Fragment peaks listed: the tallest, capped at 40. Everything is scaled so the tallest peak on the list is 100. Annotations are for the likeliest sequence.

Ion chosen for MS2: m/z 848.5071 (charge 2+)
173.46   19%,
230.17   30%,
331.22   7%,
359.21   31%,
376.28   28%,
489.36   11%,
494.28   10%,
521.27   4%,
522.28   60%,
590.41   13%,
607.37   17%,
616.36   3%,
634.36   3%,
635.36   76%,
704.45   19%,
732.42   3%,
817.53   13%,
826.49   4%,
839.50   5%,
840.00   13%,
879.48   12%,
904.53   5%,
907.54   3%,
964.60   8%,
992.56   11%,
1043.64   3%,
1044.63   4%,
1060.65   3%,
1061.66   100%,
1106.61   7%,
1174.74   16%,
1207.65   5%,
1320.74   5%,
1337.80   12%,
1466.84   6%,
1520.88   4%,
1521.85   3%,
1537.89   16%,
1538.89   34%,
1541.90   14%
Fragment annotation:
376.28	y1 +K[TMT6plex]
489.36	y2 +L
590.41	y3 +T
704.45	y4 +N
817.53	y5 +L
964.60	y6 +F
1061.66	y7 +P
1174.74	y8 +L
1337.80	y9 +Y
359.21	b1 +[TMT6plex]-E
522.28	b2 +Y
635.36	b3 +L
732.42	b4 +P
879.48	b5 +F
992.56	b6 +L
1106.61	b7 +N
1207.65	b8 +T
1320.74	b9 +L
1043.64	y7-H2O
1044.63	y7-NH3
331.22	a1
494.28	a2
607.37	a3
839.50	parent-H2O++
840.00	parent-NH3++
521.27	int YLPF
230.17	tag ion
Proposed peptide: [TMT6plex]-EYLPFLNTLK[TMT6plex] [99%]
Molecular formula: C76[13C]8H132N14[15N]2O20
Calculated monoisotopic mass: 1695.0013 Da
Bonds covered: 9 of 9
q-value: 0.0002
Order not fixed by the main ion series: none

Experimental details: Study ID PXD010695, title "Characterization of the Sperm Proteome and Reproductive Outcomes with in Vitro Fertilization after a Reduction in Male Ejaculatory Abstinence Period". Sample species: Homo sapiens. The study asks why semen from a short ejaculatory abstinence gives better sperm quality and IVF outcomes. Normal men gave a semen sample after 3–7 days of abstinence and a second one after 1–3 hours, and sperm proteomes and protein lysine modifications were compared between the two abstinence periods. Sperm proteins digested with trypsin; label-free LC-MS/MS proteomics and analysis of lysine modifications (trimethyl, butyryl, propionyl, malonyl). The enzyme used for digestion was trypsin. Measured on Orbitrap Fusion (HCD).